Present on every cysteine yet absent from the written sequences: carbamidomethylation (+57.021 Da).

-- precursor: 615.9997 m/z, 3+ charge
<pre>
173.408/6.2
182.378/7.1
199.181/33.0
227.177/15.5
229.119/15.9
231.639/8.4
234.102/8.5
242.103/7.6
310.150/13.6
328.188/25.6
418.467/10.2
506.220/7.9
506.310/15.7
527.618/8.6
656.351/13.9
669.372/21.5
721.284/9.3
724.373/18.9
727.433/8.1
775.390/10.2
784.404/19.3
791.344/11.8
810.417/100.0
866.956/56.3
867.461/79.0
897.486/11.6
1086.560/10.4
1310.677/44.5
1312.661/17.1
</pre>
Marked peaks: 810.417 -> y14(2+), 867.461 -> y15(2+)+i, 866.956 -> y15(2+), 1310.677 -> y11, 199.181 -> a2, 669.372 -> y5, 784.404 -> y6, 724.373 -> y12(2+), 229.119 -> internal-LD, 506.310 -> y4, 227.177 -> b2, 310.150 -> internal-ATH, 897.486 -> y7
Candidate peptides:
1) ILATHPQSTLDYFALR, 0.99
Calculated monoisotopic mass: 1844.9785 Da
Mass error: -0.7 ppm
Share of listed intensity explained: 72%
Bond coverage: 8 of 15
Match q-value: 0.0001
From protein: Lysylphosphatidylglycerol biosynthesis bifunctional protein LysX (lysX, A0A0D8FWZ3)
Position in protein: 616-631
Species: Ferrimicrobium acidiphilum
Observed mass: 1844.977 Da
Order not shown by the fragments: A3-T4, P6-T9, F13-R16

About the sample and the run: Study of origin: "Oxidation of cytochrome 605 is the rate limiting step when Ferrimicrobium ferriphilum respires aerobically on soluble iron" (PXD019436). Species sampled: Ferrimicrobium acidiphilum DSM 19497. Experimental condition: strain: DSM 19497; material: cells. Enzyme used for proteolysis: trypsin. The mass spectrometer used was Orbitrap Fusion, with HCD as the fragmentation method.